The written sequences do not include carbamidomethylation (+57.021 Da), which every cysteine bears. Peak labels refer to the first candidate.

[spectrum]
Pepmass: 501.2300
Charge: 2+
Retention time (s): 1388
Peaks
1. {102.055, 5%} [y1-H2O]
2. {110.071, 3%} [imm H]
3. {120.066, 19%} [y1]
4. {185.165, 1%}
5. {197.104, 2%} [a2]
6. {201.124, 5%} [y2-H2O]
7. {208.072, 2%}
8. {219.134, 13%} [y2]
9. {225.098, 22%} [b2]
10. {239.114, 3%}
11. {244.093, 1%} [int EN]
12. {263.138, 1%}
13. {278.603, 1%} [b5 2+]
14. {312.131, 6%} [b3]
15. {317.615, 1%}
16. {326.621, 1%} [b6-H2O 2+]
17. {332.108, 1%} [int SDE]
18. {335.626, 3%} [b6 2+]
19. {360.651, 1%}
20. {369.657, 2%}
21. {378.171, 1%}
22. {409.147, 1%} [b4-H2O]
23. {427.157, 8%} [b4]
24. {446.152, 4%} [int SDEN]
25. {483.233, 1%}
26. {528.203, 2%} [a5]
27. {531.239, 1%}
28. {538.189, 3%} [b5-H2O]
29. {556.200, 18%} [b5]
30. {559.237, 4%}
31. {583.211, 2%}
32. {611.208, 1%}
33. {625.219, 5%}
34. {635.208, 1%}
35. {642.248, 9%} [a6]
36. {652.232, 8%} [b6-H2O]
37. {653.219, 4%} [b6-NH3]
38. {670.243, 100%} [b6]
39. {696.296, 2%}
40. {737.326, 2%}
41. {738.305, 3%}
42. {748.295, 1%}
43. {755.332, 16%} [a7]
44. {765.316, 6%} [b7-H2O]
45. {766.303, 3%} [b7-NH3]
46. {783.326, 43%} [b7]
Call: SHSDENIVT [99%]
Mods: none; Chemical formula: C40H64N12O18; Monoisotopic mass: 1000.4462 Da; Bond coverage: 7 of 8; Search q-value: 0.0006; Source protein: Serine-repeat antigen protein 6 (SERA6, Q9TY96); Protein positions: 456-464; Protein's organism: Plasmodium falciparum; Order not fixed by the main ion series: S1-H2

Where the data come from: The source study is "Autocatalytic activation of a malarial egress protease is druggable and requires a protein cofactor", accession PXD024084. The sample was obtained from Plasmodium falciparum 3D7. The sample: material: schizonts (in human erythrocytes); extract: anti-HA immunoprecipitate, SDS-PAGE gel band; fraction: gel band A. Protein digestion was performed with trypsin. Mass spectrometer: Orbitrap Fusion Lumos. Fragmentation method: HCD.